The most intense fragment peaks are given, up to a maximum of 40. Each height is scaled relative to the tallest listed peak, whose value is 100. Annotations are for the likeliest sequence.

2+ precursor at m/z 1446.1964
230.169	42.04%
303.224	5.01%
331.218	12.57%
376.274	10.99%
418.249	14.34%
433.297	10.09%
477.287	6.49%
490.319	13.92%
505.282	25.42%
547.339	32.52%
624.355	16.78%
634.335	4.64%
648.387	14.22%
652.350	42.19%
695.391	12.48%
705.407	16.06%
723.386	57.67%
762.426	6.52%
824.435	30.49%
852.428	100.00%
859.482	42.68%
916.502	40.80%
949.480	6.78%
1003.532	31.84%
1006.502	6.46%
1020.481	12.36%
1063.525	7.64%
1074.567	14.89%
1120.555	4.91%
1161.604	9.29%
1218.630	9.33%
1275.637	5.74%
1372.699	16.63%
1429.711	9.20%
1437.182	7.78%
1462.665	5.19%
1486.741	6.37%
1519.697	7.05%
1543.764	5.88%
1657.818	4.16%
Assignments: 230.17 (tag ion) | 303.22 (a1) | 331.22 (b1) | 376.27 (y1) | 418.25 (b2) | 433.30 (y2) | 477.29 (a3) | 490.32 (y3) | 505.28 (b3) | 547.34 (y4) | 624.36 (a4) | 634.34 (b4-18) | 648.39 (y5) | 652.35 (b4) | 695.39 (a5) | 705.41 (y6) | 723.39 (b5) | 762.43 (y7) | 824.44 (a6) | 852.43 (b6) | 859.48 (y8) | 916.50 (y9) | 949.48 (b7) | 1003.53 (y10) | 1006.50 (b8) | 1020.48 (y26^2) | 1063.53 (b9) | 1074.57 (y11) | 1161.60 (y12) | 1218.63 (y13) | 1275.64 (y14) | 1372.70 (y15) | 1429.71 (y16) | 1437.18 (p-18^2) | 1462.67 (b16) | 1486.74 (y17) | 1519.70 (b17) | 1543.76 (y18) | 1657.82 (y20)
Candidates, best first:
#1 (tmt)-TSSFAEPGGGGGGGGGGPGGSASGPGGTGGGK(tmt)	0.99
PTMs: a TMT 6/10/11-plex tag on the N-terminus and a TMT 6/10/11-plex tag on K32; Chemical formula: C113[13C]8H189N35[15N]2O45; Precursor error: -2.2 ppm; Backbone bonds with an ion: 28 of 31; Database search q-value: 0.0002; Measured neutral mass: 2890.378 Da; Order not shown by the fragments: none

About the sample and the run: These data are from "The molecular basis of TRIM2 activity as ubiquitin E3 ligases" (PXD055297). The study's record names Homo sapiens and Mus musculus. Conditions of this sample: method: TMT isobaric labelling, high pH reversed-phase fractionation, nanoLC-MS/MS DDA; fraction: fraction 10. enzyme=trypsin. How were the ions fragmented? By HCD.